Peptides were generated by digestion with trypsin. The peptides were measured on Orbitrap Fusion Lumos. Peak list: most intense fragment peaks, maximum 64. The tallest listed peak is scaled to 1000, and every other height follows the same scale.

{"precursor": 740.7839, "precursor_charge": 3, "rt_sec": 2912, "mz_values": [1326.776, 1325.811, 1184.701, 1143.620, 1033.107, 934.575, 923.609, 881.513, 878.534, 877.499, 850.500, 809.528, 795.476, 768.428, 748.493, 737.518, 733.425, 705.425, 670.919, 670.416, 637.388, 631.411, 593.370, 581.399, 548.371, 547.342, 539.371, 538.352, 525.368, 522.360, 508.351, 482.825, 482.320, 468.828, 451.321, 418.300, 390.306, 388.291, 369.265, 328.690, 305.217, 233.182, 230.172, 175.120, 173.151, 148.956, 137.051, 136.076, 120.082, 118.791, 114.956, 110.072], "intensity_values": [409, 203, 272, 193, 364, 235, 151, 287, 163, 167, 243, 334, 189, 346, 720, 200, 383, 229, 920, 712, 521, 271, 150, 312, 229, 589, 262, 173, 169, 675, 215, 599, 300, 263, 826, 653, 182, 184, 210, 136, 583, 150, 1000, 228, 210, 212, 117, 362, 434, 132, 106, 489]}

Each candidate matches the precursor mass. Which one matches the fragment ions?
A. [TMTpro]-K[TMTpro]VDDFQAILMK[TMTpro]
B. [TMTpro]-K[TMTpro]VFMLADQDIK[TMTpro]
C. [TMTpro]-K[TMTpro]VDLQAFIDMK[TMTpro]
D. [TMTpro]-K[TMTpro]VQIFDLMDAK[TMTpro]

Answer: D
Looking at matched b and y ions, we get 3 for A, 3 for B, 3 for C and 11 for D.

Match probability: 99%
Assigned peaks: 451.321: y(1), 522.360: y(2), 637.388: y(3), 768.428: y(4), 881.513: y(5), 1143.620: y(7), 737.518: b(1), 369.265: b(1)++, 482.825: b(3)++, 539.371: b(4)++, 670.416: b(6)++, 120.082: F immonium, 305.217: whole tag, 670.919: b(6)++ 13C